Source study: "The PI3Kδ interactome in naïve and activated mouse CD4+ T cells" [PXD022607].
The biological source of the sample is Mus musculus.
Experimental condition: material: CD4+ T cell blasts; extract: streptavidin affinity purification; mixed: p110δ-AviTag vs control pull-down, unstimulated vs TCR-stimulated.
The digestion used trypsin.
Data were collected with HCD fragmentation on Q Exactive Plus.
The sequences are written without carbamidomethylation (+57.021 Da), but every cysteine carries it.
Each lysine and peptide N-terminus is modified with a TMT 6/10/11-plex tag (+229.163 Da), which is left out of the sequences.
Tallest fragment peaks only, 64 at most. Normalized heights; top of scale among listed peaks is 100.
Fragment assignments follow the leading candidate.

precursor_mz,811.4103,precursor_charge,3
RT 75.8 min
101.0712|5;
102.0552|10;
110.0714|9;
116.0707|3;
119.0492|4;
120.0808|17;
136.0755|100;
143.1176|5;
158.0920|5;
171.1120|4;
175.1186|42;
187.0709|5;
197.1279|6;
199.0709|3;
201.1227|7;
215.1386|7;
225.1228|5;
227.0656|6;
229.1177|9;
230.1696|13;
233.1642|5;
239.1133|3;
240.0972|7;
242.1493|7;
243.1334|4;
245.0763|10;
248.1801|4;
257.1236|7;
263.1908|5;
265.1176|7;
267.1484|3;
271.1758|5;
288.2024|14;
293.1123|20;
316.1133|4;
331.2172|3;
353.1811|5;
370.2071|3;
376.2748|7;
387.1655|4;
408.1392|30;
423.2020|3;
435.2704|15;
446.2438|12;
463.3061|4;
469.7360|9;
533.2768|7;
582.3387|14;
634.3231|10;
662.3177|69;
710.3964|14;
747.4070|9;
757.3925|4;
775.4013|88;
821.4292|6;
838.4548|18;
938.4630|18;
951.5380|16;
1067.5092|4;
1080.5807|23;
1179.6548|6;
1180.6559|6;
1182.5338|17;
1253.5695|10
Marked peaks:
- imm Q, 101.0712
- imm E, 102.0552
- imm F, 120.0808
- imm Y, 136.0755
- internal AV-CO, 143.1176
- y1-NH3, 158.0920
- internal AV, 171.1120
- y1, 175.1186
- internal DA, 187.0709
- internal VE-CO, 201.1227
- internal EI-CO, 215.1386
- internal EI-H2O, 225.1228
- internal ED-H2O, 227.0656
- internal VE, 229.1177
- intact tag, 230.1696
- internal LQ, 242.1493
- internal EI, 243.1334
- internal ED, 245.0763
- internal QQ, 257.1236
- internal YE-CO, 265.1176
- y2-NH3, 271.1758
- y2, 288.2024
- internal YE, 293.1123
- internal EDA, 316.1133
- b1, 331.2172
- internal LQQ, 370.2071
- internal YED, 408.1392
- internal QFF, 423.2020
- y3, 435.2704
- b2, 446.2438
- b3, 533.2768
- y4, 582.3387
- a4, 634.3231
- b4, 662.3177
- y5, 710.3964
- a5, 747.4070
- b5-H2O, 757.3925
- b5, 775.4013
- y6-NH3, 821.4292
- y6, 838.4548
- b6, 938.4630
- y7, 951.5380
- b7, 1067.5092
- y8, 1080.5807
- y9, 1179.6548
- y9 13C, 1180.6559
- b8, 1182.5338
- b9, 1253.5695
Best hit: TDSEIYEDAVELQQFFIR
Certainty: 99%
Modifications: only the fixed ones; Calculated monoisotopic mass: 2431.2110 Da; Bond coverage: 17 of 17; Taxon: Mus musculus